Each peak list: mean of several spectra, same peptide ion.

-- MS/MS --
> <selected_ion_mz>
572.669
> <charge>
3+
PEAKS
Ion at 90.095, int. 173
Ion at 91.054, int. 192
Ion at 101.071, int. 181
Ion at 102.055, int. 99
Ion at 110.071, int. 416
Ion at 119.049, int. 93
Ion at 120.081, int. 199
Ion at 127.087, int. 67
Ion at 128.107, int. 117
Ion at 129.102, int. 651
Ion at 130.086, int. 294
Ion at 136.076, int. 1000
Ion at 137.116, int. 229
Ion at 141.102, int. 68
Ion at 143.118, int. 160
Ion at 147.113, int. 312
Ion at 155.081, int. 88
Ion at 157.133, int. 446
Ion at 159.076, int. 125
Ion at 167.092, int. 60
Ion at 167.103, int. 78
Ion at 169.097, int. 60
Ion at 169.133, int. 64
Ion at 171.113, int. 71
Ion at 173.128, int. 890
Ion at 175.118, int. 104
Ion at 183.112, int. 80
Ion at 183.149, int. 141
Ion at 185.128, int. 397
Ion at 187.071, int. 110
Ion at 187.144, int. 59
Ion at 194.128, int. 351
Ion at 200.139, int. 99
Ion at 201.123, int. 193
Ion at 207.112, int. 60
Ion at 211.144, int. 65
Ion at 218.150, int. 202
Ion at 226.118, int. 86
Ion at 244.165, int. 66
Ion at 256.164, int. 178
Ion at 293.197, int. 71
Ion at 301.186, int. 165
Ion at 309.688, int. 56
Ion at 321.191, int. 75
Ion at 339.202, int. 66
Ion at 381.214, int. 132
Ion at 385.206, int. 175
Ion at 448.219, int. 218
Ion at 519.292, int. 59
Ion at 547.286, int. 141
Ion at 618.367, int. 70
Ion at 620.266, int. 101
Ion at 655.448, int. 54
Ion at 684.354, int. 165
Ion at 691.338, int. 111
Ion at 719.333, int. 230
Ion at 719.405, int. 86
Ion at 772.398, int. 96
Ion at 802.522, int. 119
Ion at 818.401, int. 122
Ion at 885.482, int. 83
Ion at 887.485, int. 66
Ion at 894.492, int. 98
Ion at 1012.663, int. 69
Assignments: 185.128 [y1 +R[Label:13C(6)15N(4)]]; 256.164 [y2 +A]; 385.206 [y3 +E]; 684.354 [y6 +IAD]; 894.492 [y8 +PI]; 201.123 [b2 +SI]; 183.112 [b2-H2O]; 173.128 [a2]; 102.055 [Imm-E]
ID: SIKDR[Label:13C(6)15N(4)]LVPIIADEAR[Label:13C(6)15N(4)] (very likely, 90%)
PTMs: a heavy SILAC label on R5 and a heavy SILAC label on R15 | Backbone bonds with an ion: 6 of 14 | Protein: Pyruvate dehydrogenase E1 component (aceE, P0AFG8)

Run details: Derived from Escherichia coli. Fragment ions were generated by HCD.